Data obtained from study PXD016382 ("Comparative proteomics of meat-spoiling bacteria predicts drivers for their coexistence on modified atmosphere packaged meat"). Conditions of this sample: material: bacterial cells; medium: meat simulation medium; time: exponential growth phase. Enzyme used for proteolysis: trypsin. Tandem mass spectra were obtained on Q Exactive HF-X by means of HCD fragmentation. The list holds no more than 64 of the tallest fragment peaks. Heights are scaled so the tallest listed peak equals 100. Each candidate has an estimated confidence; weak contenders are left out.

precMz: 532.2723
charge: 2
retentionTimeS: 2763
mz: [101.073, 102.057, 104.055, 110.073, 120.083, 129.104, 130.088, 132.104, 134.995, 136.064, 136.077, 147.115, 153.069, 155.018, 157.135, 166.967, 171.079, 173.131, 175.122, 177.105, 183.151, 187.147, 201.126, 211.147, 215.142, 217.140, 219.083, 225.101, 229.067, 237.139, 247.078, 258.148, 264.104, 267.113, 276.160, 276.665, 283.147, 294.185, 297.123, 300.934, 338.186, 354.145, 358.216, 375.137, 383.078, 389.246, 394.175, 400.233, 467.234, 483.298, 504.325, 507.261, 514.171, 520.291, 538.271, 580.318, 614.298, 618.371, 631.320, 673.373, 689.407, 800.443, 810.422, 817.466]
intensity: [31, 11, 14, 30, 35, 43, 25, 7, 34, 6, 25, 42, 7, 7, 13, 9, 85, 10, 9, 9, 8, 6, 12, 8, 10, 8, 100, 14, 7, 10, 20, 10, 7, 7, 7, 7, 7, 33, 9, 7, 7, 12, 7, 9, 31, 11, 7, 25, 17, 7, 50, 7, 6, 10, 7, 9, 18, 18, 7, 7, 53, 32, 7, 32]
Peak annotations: y1 +K at 147.115, y2 +F at 294.185, y4 +PL at 504.325, y5 +N at 618.371, y6 +A at 689.407, y7 +Q at 817.466, b2 +DM at 247.078, b3 +Q at 375.137, y1-H2O at 129.104, y1-NH3 at 130.088, y7-NH3 at 800.443, b2-H2O at 229.067, a2 at 219.083, PL-CO internal at 183.151, PL internal at 211.147, PLF internal at 358.216, immonium Q at 101.073, immonium M at 104.055, immonium F at 120.083
Putative peptide: DMQANPLFK
P(correct): 99%
Close rivals: -
Modified residues: none
Chemical formula: C47H74N12O14S
Monoisotopic mass: 1062.5168 Da
Bonds covered: 6 of 8
Observed mass: 1062.530 Da